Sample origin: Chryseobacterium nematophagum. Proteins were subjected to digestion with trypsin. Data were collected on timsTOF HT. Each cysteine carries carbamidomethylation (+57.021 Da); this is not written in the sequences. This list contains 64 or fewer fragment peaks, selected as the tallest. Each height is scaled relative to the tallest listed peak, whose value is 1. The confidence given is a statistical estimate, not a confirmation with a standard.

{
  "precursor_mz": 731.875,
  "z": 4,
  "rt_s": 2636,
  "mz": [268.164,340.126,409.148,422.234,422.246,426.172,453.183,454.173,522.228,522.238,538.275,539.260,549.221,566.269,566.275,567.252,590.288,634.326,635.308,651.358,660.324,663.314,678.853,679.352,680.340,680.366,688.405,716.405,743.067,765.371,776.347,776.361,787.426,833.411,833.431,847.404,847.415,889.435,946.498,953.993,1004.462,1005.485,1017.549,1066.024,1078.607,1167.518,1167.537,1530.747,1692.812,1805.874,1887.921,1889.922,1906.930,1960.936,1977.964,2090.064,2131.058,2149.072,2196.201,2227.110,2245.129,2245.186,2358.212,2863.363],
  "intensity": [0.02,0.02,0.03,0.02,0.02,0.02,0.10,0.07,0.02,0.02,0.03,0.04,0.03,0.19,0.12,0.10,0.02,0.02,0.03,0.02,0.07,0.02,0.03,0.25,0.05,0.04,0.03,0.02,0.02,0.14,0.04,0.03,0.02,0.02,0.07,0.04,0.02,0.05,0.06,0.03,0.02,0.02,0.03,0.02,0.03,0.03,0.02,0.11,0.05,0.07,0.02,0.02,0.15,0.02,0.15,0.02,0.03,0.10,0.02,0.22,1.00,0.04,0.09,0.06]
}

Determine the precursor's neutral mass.
Evaluating 4 × (m/z − 1.00728) gives 2923.471 Da.

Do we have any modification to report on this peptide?
Yes. Modification list: cyclisation to pyroglutamate on the N-terminus.

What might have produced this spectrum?
[Gln->pyro-Glu]-QNNNLIPGIATLYPHKYDIDANNQSK 99%

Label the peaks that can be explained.
2245.129 y20, 679.352 b18^3+, 2227.110 y20-H2O, 1977.964 y17, 1906.930 y16, 765.371 y13^2+, 567.252 b5, 2358.212 y21, 1805.874 y15, 454.173 b4, 889.435 y8, 1692.812 y14, 680.340 b6, 776.347 y7, 539.260 a5, 1960.936 y17-NH3, 340.126 b3, 426.172 a4, 1167.537 y10, 1066.024 y19-NH3^2+, 1889.922 y16-NH3, 1004.462 y9, 663.314 b6-NH3, 268.164 int. IPG, 590.288 y5